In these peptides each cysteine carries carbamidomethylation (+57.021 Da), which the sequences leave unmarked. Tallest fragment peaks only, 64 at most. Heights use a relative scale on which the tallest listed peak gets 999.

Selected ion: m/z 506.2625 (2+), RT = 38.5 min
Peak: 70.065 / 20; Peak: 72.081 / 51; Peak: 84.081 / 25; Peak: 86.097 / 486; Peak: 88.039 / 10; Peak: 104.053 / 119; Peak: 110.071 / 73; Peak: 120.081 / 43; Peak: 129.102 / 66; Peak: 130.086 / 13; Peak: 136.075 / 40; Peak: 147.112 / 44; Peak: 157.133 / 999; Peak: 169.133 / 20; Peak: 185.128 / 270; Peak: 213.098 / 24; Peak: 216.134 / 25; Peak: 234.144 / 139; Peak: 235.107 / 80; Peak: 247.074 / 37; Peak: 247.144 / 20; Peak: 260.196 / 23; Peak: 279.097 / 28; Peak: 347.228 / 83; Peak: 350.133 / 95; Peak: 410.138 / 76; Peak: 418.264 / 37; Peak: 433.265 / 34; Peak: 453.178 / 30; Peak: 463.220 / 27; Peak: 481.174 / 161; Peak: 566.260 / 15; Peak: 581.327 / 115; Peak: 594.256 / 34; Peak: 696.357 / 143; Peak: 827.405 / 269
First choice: AIMDYAISK (prob. 99%)
PTMs: none
Chemical formula: C45H74N10O14S
Mass error: -0.2 ppm
Explained intensity: 84%
Cleavages seen: 7 of 8
Organism: Sordaria macrospora
Observed mass: 1010.510 Da
Stretches of unproven order: A1-I2
Fragment annotation: {"Imm-K-17": 84.081, "Imm-L/I": 86.097, "Imm-D": 88.039, "Imm-M": 104.053, "y_1-18": 129.102, "y_1-17": 130.086, "Imm-Y": 136.075, "y_1": 147.112, "a_2": 157.133, "b_2": 185.128, "y_2-18": 216.134, "y_2": 234.144, "YA internal": 235.107, "MD internal": 247.074, "DY internal": 279.097, "y_3": 347.228, "DYA internal": 350.133, "MDY internal": 410.138, "y_4": 418.264, "DYAI internal": 463.220, "MDYA internal": 481.174, "a_5": 566.260, "y_5": 581.327, "b_5": 594.256, "y_6": 696.357}

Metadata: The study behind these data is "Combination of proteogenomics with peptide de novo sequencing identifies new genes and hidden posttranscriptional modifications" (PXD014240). Origin (species): Sordaria macrospora. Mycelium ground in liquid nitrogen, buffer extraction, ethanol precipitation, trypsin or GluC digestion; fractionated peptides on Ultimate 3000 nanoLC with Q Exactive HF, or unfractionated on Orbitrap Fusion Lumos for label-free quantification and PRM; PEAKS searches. Conditions of this sample: strain: R19027 (wild type); genotype: wild type; genome: PRJNA391581; material: mycelium; time: 7 days; medium: BMM liquid medium; method: trypsin digestion, pH 8. Protein cleavage by trypsin.